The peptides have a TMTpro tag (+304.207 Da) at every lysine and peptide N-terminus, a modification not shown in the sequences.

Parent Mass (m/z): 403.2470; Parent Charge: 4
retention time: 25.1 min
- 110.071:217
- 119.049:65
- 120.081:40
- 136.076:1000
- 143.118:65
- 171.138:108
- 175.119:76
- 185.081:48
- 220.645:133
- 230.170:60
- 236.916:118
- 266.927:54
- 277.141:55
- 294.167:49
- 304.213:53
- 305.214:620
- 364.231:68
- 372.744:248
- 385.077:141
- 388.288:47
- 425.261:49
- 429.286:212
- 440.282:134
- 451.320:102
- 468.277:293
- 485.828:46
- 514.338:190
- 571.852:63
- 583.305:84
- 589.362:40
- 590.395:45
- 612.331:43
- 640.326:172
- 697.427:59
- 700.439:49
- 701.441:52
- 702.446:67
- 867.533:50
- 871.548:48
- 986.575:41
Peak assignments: 451.320: y1 +K | 304.213: y2(2+) +R | 372.744: y3(2+) +H | 429.286: y4(2+) +I | 485.828: y5(2+) +L | 514.338: y6(2+) +G | 571.852: y7(2+) +N[Deamidated] | 468.277: b1 +Y | 583.305: b2 +N[Deamidated] | 640.326: b3 +G | 590.395: y2-17 | 364.231: y3-17(2+) | 440.282: a1 | 612.331: a3 | 294.167: internal HR | 110.071: immonium H | 136.076: immonium Y | 305.214: whole tag
Interpretation: YN[Deamidated]GLIHRK - 99%
Modifications: deamidation on N2; Molecular formula: C61[13C]14H122N16[15N]4O18; Calculated mass: 1608.9597 Da; Bond coverage: 7 of 7; Residues whose order the peaks leave open: none

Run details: Source organism: Homo sapiens. The sample: strain: LNCaP; material: nuclear lysate. The proteins were cleaved with trypsin. Tandem mass spectra were obtained on Orbitrap Exploris 480 by means of HCD fragmentation.